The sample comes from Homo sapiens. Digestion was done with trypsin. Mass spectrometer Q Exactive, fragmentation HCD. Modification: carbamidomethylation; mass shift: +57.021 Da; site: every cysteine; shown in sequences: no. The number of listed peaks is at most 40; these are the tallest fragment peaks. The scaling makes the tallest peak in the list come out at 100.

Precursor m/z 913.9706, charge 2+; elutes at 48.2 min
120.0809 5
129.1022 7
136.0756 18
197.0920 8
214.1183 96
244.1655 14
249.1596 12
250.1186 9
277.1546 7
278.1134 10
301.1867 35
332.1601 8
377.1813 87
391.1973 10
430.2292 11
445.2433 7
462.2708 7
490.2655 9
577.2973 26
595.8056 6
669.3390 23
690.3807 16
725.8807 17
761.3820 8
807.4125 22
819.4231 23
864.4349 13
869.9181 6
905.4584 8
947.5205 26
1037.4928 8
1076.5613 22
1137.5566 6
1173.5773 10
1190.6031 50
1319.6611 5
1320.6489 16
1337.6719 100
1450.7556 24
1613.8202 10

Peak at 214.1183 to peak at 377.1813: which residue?
Delta = 163.0630; match: tyrosine (Y) (residue mass 163.0633).

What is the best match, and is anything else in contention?
  VNYIFNEKEIFEGPK | secure, 99%

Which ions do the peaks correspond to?
y2 (244.1655), y3 (301.1867), y4 (430.2292), y5 (577.2973), y6 (690.3807), y7 (819.4231), y8 (947.5205), y9 (1076.5613), y10 (1190.6031), y10 2+ (595.8056), y11 (1337.6719), y11 2+ (669.3390), y12 (1450.7556), y12 2+ (725.8807), y13 (1613.8202), y13 2+ (807.4125), y14 2+ (864.4349), b2 (214.1183), b3 (377.1813), b4 (490.2655), b9 (1137.5566), y1-H2O (129.1022), y10-NH3 (1173.5773), y11-H2O (1319.6611), y11-NH3 (1320.6489), b2-NH3 (197.0920), a4 (462.2708), prec-NH3 2+ (905.4584), internal YI-CO (249.1596), internal NY-CO (250.1186), internal YI (277.1546), internal NY (278.1134), internal NYI (391.1973), imm. F (120.0809), imm. Y (136.0756)

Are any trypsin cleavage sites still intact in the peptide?
1, after K8.

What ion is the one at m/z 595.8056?
The annotation at m/z 595.8056 is y10 2+, which stands for the last 10 residues (NEKEIFEGPK), charge 2+.